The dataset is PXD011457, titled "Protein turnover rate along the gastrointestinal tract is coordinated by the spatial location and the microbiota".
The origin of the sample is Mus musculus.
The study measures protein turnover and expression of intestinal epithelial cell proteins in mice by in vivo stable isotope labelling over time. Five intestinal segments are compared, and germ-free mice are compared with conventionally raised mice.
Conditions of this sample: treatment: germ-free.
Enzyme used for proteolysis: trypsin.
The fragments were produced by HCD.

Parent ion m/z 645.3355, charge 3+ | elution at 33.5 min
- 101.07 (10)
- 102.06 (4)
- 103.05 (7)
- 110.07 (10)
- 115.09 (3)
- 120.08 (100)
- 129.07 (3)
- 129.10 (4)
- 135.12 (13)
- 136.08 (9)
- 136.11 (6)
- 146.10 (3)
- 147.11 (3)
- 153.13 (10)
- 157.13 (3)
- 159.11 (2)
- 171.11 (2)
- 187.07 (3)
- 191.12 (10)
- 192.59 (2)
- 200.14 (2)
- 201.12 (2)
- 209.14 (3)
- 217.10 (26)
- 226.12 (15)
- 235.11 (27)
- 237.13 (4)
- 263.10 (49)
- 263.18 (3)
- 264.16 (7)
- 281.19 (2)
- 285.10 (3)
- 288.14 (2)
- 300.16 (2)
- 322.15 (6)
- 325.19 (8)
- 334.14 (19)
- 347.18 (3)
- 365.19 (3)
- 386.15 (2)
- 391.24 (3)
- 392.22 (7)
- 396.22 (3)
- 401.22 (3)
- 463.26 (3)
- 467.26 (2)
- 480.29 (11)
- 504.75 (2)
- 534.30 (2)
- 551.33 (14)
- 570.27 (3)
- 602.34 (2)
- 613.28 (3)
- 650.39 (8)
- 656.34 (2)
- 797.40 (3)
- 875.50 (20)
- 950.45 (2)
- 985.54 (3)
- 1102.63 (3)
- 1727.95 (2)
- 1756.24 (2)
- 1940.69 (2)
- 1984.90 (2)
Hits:
1. FDALTM(+15.99)HVQPQVAAQQK(+6.02) (secure)
Modified residues: oxidation on M6 and a heavy SILAC label on K17
Chemical formula: C78[13C]6H134N24O26S
Precursor mass error: +1.2 ppm
Intensity explained: 76%
Backbone bonds with an ion: 9 of 16
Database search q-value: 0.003
Protein match: Villin-1 (Vil1, Q62468)
Location: 375-391
Organism: Mus musculus
Residues whose order the peaks leave open: F1-D2, L4-H7, V8-Q9, P10-Q11, A14-Q15
Ion assignments:
- immonium F, 120.08
- b2, 263.10
- a2, 235.11
- y8, 875.50
- b3, 334.14
- internal QP, 226.12
- y5, 551.33
- y1-H2O, 135.12
- y4, 480.29
- y1, 153.13
- immonium H, 110.07
- immonium Q, 101.07
- y6, 650.39
- internal VQP, 325.19
- y3-NH3, 392.22
- y2-NH3, 264.16
- y1-NH3, 136.11
- internal HV, 237.13
- internal HV-CO, 209.14
- internal DA, 187.07
- internal HVQ, 365.19
- y2-H2O, 263.18
- y3-H2O, 391.24
- b10-NH3^2, 570.27
- internal M(+15.99)H, 285.10
- internal PQVA, 396.22
- y10, 1102.63
- y4-NH3, 463.26
- y2, 281.19
- internal PQVAA, 467.26
- internal TM(+15.99)H, 386.15
- internal VA, 171.11
- y5-NH3, 534.30
- internal DAL, 300.16